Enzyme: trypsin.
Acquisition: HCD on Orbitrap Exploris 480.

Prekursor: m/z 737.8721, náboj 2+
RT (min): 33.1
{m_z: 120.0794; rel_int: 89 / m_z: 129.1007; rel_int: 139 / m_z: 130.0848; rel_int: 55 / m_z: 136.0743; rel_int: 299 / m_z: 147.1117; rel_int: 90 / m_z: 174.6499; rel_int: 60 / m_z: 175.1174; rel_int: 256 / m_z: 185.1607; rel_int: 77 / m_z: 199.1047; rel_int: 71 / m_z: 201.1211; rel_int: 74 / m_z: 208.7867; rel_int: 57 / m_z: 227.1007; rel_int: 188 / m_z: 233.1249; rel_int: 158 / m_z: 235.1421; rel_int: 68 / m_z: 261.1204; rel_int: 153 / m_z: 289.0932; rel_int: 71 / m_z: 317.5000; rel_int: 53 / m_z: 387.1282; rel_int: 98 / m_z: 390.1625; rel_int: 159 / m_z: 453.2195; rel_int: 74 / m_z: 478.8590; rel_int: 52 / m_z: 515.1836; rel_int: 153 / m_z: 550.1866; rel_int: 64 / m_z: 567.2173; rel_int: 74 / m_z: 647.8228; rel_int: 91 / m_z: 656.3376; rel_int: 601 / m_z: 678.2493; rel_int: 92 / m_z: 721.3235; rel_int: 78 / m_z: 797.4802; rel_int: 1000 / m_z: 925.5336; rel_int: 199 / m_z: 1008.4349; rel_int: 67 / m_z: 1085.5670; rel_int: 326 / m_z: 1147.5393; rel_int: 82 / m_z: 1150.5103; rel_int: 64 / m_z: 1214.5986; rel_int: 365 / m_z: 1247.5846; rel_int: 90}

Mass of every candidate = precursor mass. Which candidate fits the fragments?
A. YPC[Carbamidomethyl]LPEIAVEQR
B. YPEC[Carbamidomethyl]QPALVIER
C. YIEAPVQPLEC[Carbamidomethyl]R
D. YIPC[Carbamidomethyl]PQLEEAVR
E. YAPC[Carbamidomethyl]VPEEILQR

B: YPEC[Carbamidomethyl]QPALVIER.

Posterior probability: 99%
Assigned peaks: 797.4802: y7, 656.3376: y11^2, 1214.5986: y10, 1085.5670: y9, 136.0743: immonium Y, 175.1174: y1, 925.5336: y8, 227.1007: int. PE, 390.1625: b3, 233.1249: a2, 515.1836: int. PEC[Carbamidomethyl]Q, 261.1204: b2, 387.1282: int. PEC[Carbamidomethyl], 678.2493: b5, 647.8228: y11-17^2, 289.0932: int. C[Carbamidomethyl]Q, 199.1047: int. PE-28, 550.1866: b4